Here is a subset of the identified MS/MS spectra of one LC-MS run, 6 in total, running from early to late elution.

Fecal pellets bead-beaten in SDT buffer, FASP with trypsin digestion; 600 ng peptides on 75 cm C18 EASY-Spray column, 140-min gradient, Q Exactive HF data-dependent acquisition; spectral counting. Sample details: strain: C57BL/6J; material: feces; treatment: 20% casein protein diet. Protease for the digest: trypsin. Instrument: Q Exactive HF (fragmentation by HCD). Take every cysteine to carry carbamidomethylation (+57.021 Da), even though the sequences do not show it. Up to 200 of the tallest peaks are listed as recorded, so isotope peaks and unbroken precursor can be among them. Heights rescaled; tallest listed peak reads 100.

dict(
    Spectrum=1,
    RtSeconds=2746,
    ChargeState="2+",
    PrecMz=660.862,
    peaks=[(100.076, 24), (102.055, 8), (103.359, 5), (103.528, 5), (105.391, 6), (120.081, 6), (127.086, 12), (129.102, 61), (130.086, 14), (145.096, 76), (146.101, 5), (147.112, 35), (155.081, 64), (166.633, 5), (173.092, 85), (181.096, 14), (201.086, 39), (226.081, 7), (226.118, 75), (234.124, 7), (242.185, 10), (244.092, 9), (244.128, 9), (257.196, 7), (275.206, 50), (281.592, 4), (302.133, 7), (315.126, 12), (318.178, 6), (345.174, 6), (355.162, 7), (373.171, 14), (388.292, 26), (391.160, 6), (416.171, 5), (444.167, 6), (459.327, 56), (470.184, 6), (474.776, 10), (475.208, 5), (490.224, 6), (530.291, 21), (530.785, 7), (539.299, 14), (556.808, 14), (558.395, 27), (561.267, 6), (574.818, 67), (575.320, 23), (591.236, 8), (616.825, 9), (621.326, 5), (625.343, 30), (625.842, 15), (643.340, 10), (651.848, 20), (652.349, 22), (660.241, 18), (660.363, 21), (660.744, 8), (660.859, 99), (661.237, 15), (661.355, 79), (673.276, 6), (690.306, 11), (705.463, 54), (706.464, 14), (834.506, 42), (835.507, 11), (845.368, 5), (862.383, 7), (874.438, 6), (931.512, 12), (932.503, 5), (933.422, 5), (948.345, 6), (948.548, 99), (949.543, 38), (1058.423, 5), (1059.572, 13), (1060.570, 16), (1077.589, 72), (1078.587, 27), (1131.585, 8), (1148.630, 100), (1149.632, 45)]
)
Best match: ATAENEFVALKK [probable, 90%]
Matched intensity: 86% | Neutral mass: 1319.709 Da
Matched peaks: 1148.63 y10+ | 660.86 precursor++ | 948.55 y8+ | 173.09 b2+ | 661.36 precursor++ 13C | 145.10 a2+ | 226.12 b3-H2O+ | 1077.59 y9+ | 574.82 y10++ | 155.08 b2-H2O+ | 129.10 y1-H2O+ | 459.33 y4+ | 705.46 y6+ | 275.21 y2+ | 1149.63 y10+ 13C | 834.51 y7+ | 201.09 AE internal | 949.54 y8+ 13C | 147.11 y1+ | 625.34 y11++ | 1078.59 y9+ 13C | 558.40 y5+ | 388.29 y3+ | 575.32 y10++ 13C | 652.35 precursor-NH3++ | 530.29 y9-H2O++ | 651.85 precursor-H2O++ | 1060.57 y9-NH3+ | 625.84 y11++ 13C | 539.30 y9++ | 373.17 b4+ | 130.09 y1-NH3+ | 706.46 y6+ 13C | 1059.57 y9-H2O+ | 315.13 AEN internal | 835.51 y7+ 13C | 474.78 y8++ | 242.19 LK internal | 244.09 EN internal | 616.83 y11-NH3++ | 244.13 b3+ | 102.06 imm(E) | 862.38 b8+ | 226.08 EN-H2O internal | 302.13 TAE internal | 355.16 b4-H2O+ | 257.20 y2-H2O+ | 530.79 y9-NH3++ | 391.16 NEF internal | 120.08 imm(F) | 318.18 FVA internal | 345.17 a4+ | 470.18 b5-NH3+ | 933.42 b9+ | 845.37 b8-NH3+ | 146.10 a2+ 13C

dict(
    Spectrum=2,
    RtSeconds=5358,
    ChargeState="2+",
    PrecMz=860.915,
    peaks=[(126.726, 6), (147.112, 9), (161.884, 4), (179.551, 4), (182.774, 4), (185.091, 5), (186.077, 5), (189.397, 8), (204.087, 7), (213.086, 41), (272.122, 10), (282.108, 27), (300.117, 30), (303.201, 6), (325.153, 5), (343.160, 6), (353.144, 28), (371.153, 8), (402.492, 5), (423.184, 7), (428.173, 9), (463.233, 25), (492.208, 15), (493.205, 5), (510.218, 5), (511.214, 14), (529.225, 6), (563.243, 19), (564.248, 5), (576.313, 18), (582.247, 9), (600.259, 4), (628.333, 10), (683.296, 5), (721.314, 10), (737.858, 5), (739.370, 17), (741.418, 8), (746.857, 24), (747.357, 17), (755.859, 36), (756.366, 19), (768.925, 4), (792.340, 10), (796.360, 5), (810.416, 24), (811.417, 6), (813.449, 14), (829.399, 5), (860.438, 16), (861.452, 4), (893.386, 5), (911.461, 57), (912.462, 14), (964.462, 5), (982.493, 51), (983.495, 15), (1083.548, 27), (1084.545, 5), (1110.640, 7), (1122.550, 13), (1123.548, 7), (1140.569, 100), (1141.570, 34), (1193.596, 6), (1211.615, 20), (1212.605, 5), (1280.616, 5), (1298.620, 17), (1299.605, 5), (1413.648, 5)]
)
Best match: (pyro)-QVPDSAGTATAYLCGVK [secure, 99%]
Matched intensity: 78% | Neutral mass: 1719.815 Da
Matched peaks: 1140.57 y11+ | 911.46 y8+ | 982.49 y9+ | 213.09 PD internal | 755.86 y15++ | 1141.57 y11+ 13C | 300.12 PDS internal | 282.11 PDS-H2O internal | 1083.55 y10+ | 463.23 y4+ | 746.86 y15-H2O++ | 810.42 y7+ | 1211.62 y12+ | 756.37 y15++ 13C | 563.24 b6-H2O+ | 576.31 y5+ | 739.37 y6+ | 1298.62 y13+ | 747.36 y15-H2O++ 13C | 983.50 y9+ 13C | 492.21 b5-H2O+ | 912.46 y8+ 13C | 1122.55 y11-H2O+ | 721.31 b8-H2O+ | 792.34 b9-H2O+ | 428.17 PDSAG internal | 147.11 y1+ | 371.15 PDSA internal | 423.18 b4+ | 1123.55 y11-H2O+ 13C | 811.42 y7+ 13C | 529.23 PDSAGT internal | 1193.60 y12-H2O+ | 303.20 y3+ | 510.22 b5+ | 564.25 b6-H2O+ 13C | 1280.62 y13-H2O+ | 1413.65 y14+ | 893.39 b10-H2O+ | 185.09 PD-CO internal | 1084.55 y10+ 13C

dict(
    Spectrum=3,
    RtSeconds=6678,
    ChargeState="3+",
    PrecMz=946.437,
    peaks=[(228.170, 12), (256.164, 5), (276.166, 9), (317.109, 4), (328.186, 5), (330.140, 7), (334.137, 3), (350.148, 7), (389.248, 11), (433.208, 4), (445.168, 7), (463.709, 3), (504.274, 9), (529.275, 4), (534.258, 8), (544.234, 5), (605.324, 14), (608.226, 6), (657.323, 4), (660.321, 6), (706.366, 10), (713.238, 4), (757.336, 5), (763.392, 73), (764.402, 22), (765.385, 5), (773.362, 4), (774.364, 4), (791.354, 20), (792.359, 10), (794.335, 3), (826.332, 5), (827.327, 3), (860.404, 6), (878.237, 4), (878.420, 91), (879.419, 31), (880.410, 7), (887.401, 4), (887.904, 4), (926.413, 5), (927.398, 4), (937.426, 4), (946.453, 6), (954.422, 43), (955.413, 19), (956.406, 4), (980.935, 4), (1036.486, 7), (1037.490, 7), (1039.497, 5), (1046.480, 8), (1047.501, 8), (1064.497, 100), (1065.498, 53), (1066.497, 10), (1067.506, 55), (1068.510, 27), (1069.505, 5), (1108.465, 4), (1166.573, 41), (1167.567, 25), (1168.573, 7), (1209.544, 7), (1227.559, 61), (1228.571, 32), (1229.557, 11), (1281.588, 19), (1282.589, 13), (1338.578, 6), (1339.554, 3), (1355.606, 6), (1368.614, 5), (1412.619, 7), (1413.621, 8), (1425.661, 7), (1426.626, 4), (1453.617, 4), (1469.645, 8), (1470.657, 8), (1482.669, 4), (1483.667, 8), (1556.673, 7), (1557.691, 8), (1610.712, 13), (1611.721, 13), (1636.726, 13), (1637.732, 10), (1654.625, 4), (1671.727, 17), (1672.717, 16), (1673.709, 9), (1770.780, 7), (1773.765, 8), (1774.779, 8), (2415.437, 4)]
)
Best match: KLSSDEMYLVDSGGQYWDGTTDITR [secure, 99%]
Matched intensity: 80% | Neutral mass: 2836.289 Da
Matched peaks: 1064.50 y9+ | 878.42 y8+ | 763.39 y7+ | 1227.56 y10+ | 1067.51 b9+ | 1065.50 y9+ 13C | 954.42 b8+ | 1166.57 b10+ | 1228.57 y10+ 13C | 879.42 y8+ 13C | 1068.51 b9+ 13C | 1167.57 b10+ 13C | 791.35 b7+ | 1281.59 b11+ | 1671.73 y15+ | 1672.72 y15+ 13C | 605.32 y5+ | 1282.59 b11+ 13C | 1611.72 b15+ 13C | 1610.71 b15+ | 389.25 y3+ | 1066.50 y9+ 13C2 | 706.37 y6+ | 792.36 b7+ 13C | 276.17 y2+ | 504.27 y4+ | 1673.71 y15+ 13C2 | 534.26 b9++ | 1046.48 y9-H2O+ | 1469.65 y13+ | 1774.78 b16+ 13C | 1413.62 y12+ 13C | 1470.66 y13+ 13C | 1773.77 b16+ | 1556.67 y14+ | 1209.54 y10-H2O+ | 330.14 SGGQ internal | 1412.62 y12+ | 350.15 YW internal | 1425.66 b13+ | 1770.78 y16+ | 1168.57 b10+ 13C2 | 1338.58 y11-NH3+ | 1355.61 y11+ | 660.32 b6+ | 860.40 y8-H2O+ | 328.19 LVD internal | 1069.51 b9+ 13C2 | 1368.61 b12+ | 887.90 b16++ 13C | 1482.67 b14+ | 317.11 DSGG internal | 887.40 b16++ | 1108.47 b20-NH3++ | 773.36 b7-H2O+

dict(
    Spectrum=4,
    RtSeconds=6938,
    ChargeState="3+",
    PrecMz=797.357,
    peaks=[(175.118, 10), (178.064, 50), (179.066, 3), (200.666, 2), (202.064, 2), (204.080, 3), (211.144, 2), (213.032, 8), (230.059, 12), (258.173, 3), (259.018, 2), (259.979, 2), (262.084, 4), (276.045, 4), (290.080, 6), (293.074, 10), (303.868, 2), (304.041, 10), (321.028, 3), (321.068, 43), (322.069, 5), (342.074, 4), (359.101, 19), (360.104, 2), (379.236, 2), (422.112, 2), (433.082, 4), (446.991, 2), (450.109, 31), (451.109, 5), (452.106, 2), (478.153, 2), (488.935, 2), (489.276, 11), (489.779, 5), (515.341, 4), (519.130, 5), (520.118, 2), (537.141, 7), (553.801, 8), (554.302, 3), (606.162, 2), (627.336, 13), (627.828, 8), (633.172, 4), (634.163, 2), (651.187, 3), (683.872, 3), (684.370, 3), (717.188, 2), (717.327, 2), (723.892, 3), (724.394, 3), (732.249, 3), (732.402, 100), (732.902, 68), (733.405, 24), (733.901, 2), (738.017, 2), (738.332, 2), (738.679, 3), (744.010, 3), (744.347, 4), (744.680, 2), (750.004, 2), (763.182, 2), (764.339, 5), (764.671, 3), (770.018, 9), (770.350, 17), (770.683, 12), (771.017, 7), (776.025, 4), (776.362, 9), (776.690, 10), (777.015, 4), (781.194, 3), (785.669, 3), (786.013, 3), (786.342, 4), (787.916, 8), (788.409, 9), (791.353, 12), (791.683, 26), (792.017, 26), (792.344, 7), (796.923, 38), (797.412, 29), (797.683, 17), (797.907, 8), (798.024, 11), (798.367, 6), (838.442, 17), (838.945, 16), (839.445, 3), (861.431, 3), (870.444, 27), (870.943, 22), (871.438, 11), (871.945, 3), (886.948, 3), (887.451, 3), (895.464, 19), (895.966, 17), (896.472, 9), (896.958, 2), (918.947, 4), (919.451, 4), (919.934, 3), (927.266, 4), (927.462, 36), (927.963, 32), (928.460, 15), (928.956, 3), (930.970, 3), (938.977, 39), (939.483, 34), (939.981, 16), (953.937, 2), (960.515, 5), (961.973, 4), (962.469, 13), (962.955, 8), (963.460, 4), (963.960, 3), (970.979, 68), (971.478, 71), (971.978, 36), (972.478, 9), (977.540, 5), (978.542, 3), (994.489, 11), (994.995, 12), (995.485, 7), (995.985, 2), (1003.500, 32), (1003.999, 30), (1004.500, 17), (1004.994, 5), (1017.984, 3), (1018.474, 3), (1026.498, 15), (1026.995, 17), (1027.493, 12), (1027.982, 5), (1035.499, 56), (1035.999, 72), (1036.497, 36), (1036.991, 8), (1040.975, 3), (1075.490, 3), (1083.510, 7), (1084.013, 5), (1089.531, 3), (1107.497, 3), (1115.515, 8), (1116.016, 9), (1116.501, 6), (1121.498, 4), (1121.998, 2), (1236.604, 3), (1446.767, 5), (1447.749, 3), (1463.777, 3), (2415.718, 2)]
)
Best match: CCESNM(ox)EPLFEGYIEALRR [secure, 99%]
Matched intensity: 76% | Neutral mass: 2389.049 Da
Matched peaks: 732.40 y12++ | 1036.00 y17++ 13C | 971.48 y16++ 13C | 970.98 y16++ | 732.90 y12++ 13C | 1035.50 y17++ | 321.07 b2+ | 938.98 y16-CH4SO++ | 927.46 y15++ | 971.98 y16++ 13C2 | 1036.50 y17++ 13C2 | 939.48 y16-CH4SO++ 13C | 1003.50 y17-CH4SO++ | 927.96 y15++ 13C | 450.11 b3+ | 1004.00 y17-CH4SO++ 13C | 870.44 y14++ | 792.02 precursor-NH3+++ 13C | 791.68 precursor-NH3+++ | 733.41 y12++ 13C2 | 870.94 y14++ 13C | 895.46 y15-CH4SO++ | 1004.50 y17-CH4SO++ 13C2 | 1027.00 y17-H2O++ 13C | 838.44 y14-CH4SO++ | 895.97 y15-CH4SO++ 13C | 838.95 y14-CH4SO++ 13C | 939.98 y16-CH4SO++ 13C2 | 928.46 y15++ 13C2 | 1026.50 y17-H2O++ | 962.47 y16-NH3++ | 627.34 y10++ | 1027.49 y17-H2O++ 13C2 | 791.35 precursor-H2O+++ | 489.28 y8++ | 871.44 y14++ 13C2 | 776.69 precursor-CH4SO+++ 13C2 | 293.07 a2+ | 175.12 y1+ | 776.36 precursor-CH4SO+++ 13C | 1116.02 y18++ 13C | 972.48 y16++ 13C3 | 788.41 y13-NH3++ | 896.47 y15-CH4SO++ 13C2 | 553.80 y9++ | 1036.99 y17++ 13C3 | 787.92 y13-H2O++ | 1115.52 y18++ | 537.14 b4+ | 792.34 precursor-NH3+++ 13C2 | 1083.51 y18-CH4SO++ | 290.08 CE internal | 960.52 y8-NH3+ | 1084.01 y18-CH4SO++ 13C | 1446.77 y12-NH3+ | 322.07 b2+ 13C | 1004.99 y17-CH4SO++ 13C3 | 977.54 y8+ | 489.78 y8++ 13C | 519.13 b4-H2O+ | 451.11 b3+ 13C | 919.45 y15-NH3++ 13C | 515.34 y4+ | 262.08 NM(ox) internal | 744.35 y18+++ 13C | 918.95 y15-NH3++ | 776.03 precursor-CH4SO+++ | 961.97 y16-H2O++ | 633.17 b5-H2O+ | 927.27 b7+ | 781.19 b6-NH3+ | 744.01 y18+++ | 684.37 y11++ 13C | 861.43 y14-H2O++ | 554.30 y9++ 13C | 978.54 y8+ 13C | 651.19 b5+ | 839.45 y14-CH4SO++ 13C2 | 683.87 y11++ | 723.89 y12-NH3++ | 871.95 y14++ 13C3 | 928.96 y15++ 13C3 | 258.17 y4++ | 724.39 y12-NH3++ 13C | 634.16 b5-NH3+ | 744.68 y18+++ 13C2 | 211.14 PL internal | 379.24 y6++ | 733.90 y12++ 13C3 | 422.11 a3+

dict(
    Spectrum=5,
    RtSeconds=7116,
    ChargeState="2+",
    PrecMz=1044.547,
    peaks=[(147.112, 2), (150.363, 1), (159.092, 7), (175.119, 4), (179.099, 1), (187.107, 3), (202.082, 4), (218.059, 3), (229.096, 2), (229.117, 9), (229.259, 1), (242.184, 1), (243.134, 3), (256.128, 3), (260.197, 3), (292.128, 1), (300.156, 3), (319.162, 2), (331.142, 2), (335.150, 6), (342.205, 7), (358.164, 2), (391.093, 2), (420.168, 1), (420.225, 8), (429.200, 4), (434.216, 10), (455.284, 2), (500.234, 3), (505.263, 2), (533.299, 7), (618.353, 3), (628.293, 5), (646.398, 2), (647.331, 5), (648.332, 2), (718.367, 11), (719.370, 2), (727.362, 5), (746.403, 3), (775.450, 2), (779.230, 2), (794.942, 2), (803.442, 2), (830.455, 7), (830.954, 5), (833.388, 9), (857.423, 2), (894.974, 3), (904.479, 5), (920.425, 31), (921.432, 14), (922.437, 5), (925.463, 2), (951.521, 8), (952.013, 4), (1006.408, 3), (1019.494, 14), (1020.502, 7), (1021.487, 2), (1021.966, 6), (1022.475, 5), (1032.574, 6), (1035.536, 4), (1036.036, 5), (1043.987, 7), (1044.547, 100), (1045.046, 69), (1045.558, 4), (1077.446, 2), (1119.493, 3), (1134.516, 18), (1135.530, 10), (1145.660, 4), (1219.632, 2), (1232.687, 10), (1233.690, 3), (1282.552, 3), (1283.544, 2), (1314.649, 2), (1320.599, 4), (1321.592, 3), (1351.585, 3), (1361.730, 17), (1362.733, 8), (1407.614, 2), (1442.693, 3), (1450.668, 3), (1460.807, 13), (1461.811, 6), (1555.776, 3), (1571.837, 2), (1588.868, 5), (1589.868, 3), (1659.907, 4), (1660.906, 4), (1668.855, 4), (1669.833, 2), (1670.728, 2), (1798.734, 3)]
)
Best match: ADLEAQVESLKEELLCLK [secure, 99%]
Matched intensity: 54% | Neutral mass: 2087.079 Da
Matched peaks: 1044.55 precursor++ | 1045.05 precursor++ 13C | 1361.73 y11+ | 1460.81 y12+ | 1232.69 y10+ | 420.23 y3+ | 1362.73 y11+ 13C | 951.52 y16++ | 830.46 y14++ | 1032.57 y8+ | 1461.81 y12+ 13C | 1036.04 precursor-H2O++ 13C | 727.36 b7+ | 1588.87 y13+ | 830.95 y14++ 13C | 628.29 b6+ | 904.48 y7+ | 1035.54 precursor-H2O++ | 429.20 b4+ | 1659.91 y14+ | 1660.91 y14+ 13C | 1145.66 y9+ | 1668.86 b15+ | 500.23 b5+ | 300.16 b3+ | 1555.78 b14+ | 1589.87 y13+ 13C | 1233.69 y10+ 13C | 1442.69 b13+ | 894.97 y15++ | 260.20 y2+ | 1571.84 y13-NH3+ | 775.45 y6+ | 358.16 DLE internal | 646.40 y5+ | 794.94 y13++ | 147.11 y1+ | 242.18 y2-H2O+
Likely also present: VEILYQGSWGTVCDDSWDVSDANVVCR, 3+, precursor 1044.14. Ions: 175.12 y1+ | 229.12 b2+ | 335.15 y2+ | 342.21 b3+ | 434.22 y3+ | 455.28 b4+ | 618.35 b5+ | 647.33 y5+ | 718.37 y6+ | 746.40 b6+ | 833.39 y7+ | 920.43 y8+ | 1019.49 y9+ | 1134.52 y10+ | 1320.60 y11+

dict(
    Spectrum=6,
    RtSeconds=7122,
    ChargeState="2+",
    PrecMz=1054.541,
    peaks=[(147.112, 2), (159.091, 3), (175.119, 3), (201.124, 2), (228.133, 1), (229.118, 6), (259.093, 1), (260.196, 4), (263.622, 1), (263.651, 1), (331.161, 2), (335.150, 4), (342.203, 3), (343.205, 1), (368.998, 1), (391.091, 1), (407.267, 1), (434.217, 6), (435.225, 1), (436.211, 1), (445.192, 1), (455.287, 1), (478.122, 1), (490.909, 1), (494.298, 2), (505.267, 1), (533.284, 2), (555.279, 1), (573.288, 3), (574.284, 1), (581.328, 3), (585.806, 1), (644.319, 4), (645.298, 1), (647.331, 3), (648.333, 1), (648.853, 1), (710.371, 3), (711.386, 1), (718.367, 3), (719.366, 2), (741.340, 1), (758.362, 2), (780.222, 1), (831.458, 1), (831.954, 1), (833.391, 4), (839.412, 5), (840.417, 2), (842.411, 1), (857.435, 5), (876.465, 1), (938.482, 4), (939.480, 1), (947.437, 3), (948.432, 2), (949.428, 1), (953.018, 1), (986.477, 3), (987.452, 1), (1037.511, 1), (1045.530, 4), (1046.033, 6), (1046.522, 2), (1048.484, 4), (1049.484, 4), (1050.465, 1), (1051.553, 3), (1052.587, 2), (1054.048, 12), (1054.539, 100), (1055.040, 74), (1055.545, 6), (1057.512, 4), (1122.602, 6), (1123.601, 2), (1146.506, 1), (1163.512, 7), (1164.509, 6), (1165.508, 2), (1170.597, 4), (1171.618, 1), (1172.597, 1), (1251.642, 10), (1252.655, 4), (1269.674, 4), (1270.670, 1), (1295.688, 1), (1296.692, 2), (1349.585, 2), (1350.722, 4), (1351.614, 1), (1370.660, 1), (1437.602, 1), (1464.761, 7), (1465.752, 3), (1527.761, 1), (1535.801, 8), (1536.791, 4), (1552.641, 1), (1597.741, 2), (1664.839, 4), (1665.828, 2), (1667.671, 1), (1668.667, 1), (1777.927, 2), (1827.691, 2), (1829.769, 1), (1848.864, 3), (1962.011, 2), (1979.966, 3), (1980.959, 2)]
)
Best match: KSDLEANVEALVEESSFLK [secure, 99%]
Matched intensity: 74% | Neutral mass: 2107.067 Da
Matched peaks: 1054.54 precursor++ | 1055.04 precursor++ 13C | 1251.64 y11+ | 1535.80 y14+ | 1464.76 y13+ | 1046.03 precursor-NH3++ | 1055.55 precursor++ 13C2 | 1122.60 y10+ | 229.12 DL internal | 857.44 b8+ | 839.41 y7+ | 1350.72 y12+ | 1536.79 y14+ 13C | 1664.84 y15+ | 644.32 b6+ | 938.48 y8+ | 1252.66 y11+ 13C | 260.20 y2+ | 1269.67 b12+ | 1170.60 b11+ | 1057.51 b10+ | 1045.53 precursor-H2O++ | 986.48 b9+ | 1051.55 y9+ | 573.29 b5+ | 581.33 y5+ | 342.20 LVE internal | 1979.97 y18+ | 710.37 y6+ | 1848.86 b17+ | 1777.93 y16+ | 494.30 y4+ | 201.12 DL-CO internal | 331.16 b3+ | 147.11 y1+ | 758.36 b7+ | 1665.83 y15+ 13C | 840.42 y7+ 13C | 1123.60 y10+ 13C | 1980.96 y18+ 13C | 1597.74 b15-NH3+ | 939.48 y8+ 13C | 741.34 b7-NH3+ | 435.23 SSFL internal | 343.21 LVE internal 13C | 1270.67 b12+ 13C | 585.81 b11++ | 407.27 y3+ | 1527.76 b14+ | 842.41 b16-H2O++ | 445.19 SDLE internal | 259.09 EE internal | 555.28 b5-H2O+